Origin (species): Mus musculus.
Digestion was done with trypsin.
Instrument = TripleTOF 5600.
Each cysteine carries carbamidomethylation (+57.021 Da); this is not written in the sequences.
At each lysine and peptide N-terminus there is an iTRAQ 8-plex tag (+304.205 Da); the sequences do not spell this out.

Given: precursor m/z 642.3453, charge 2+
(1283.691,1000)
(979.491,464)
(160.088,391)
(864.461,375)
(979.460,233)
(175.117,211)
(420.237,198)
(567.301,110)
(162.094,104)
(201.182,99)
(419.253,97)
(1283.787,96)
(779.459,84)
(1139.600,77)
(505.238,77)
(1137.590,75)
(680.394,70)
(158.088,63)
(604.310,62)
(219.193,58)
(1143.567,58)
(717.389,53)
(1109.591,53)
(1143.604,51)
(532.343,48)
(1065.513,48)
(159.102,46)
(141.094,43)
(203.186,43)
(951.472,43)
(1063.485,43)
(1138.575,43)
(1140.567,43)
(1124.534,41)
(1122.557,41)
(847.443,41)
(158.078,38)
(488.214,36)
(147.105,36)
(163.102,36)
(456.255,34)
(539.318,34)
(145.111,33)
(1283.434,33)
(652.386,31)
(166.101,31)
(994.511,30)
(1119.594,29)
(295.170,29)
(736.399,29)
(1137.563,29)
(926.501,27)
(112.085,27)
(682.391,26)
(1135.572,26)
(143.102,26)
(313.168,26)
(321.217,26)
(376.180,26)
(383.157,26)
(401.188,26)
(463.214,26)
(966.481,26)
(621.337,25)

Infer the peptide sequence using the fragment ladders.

In neutral form, the 2+ precursor at m/z 642.3453 has a mass of 1282.676 Da.

For the y series, read from the C-terminus and start from water plus a proton (19.018):
y1 175.117: +156.099 = R
y ion 505.238: +330.121 = an unread stretch
y ion 604.310: +99.072 = V
y ion 717.389: +113.079 = L/I
y ion 864.461: +147.072 = F
From the last y ion up to MH+: 419.22 = D with the terminal +304.21

The b-ion series, read from the N-terminus, with a start of 1.007 (one proton):
b1 420.237: +419.230 = D with the terminal +304.21
b2 567.301: +147.064 = F
b3 680.394: +113.093 = L/I
b4 779.459: +99.065 = V
b ion 1109.591: +330.132 = an unread stretch
Remainder from the last b ion to MH+ minus water: 156.08 = R

Together the steps give DFLV<gap 330.132>R, with each open stretch written as its mass. L = Leu or Ile.

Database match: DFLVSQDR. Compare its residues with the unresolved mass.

330.132: SQD, 330.118 by calculation
Calculated mass 1282.682 Da; observed 1282.676 Da.

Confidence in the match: 99%
Matched peaks: y1 175.117, y4 505.238, y5 604.310, y6 717.389, y7 864.461, b1 420.237, b2 567.301, b3 680.394, b4 779.459, b7 1109.591, y4-NH3 488.214, y7-NH3 847.443, a2 539.318, a3 652.386, parent 1283.691